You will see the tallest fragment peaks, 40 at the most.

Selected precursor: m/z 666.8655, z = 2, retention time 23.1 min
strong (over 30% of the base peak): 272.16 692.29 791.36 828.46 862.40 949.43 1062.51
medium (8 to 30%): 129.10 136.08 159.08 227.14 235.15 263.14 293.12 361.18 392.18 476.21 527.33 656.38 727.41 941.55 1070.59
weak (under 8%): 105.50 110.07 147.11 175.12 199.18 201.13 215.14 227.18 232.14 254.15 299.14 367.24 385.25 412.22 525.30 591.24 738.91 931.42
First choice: VYEITAEPALAR (0.99)
Molecular formula: C60H97N15O19
Matched intensity: 33%
Cleavages seen: 7 of 11
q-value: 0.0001
Protein match: Riboflavin synthase (DEACI_2502, A0A8S0VXE9)
Residues: 119-130
Taxon: Acididesulfobacillus acetoxydans
Measured neutral mass: 1331.716 Da
Ions assigned: 175.12 [y1], 527.33 [y5], 656.38 [y6], 727.41 [y7], 828.46 [y8], 941.55 [y9], 1070.59 [y10], 263.14 [b2], 392.18 [b3], 235.15 [a2], 136.08 [imm Y]
Probably mixed in: SALLSAVTDDEGR/2 at m/z 667.34, with 159.08 [b2], 232.14 [y2], 272.16 [b3], 361.18 [y3], 385.25 [b4], 476.21 [y4], 591.24 [y5], 692.29 [y6], 791.36 [y7], 862.40 [y8], 949.43 [y9], 1062.51 [y10]

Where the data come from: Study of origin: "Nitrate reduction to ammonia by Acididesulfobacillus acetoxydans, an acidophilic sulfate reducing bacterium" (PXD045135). Species sampled: Acididesulfobacillus acetoxydans. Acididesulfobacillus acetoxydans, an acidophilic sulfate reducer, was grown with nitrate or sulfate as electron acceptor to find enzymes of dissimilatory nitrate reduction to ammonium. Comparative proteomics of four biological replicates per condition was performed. Sample conditions: strain: DSM 29876; material: cells; medium: anoxic basal medium with glycerol and yeast extract; time: mid-exponential phase; treatment: nitrate as electron acceptor (20 mM nitrate). The protease here was trypsin. These are HCD spectra acquired on Orbitrap Exploris 480.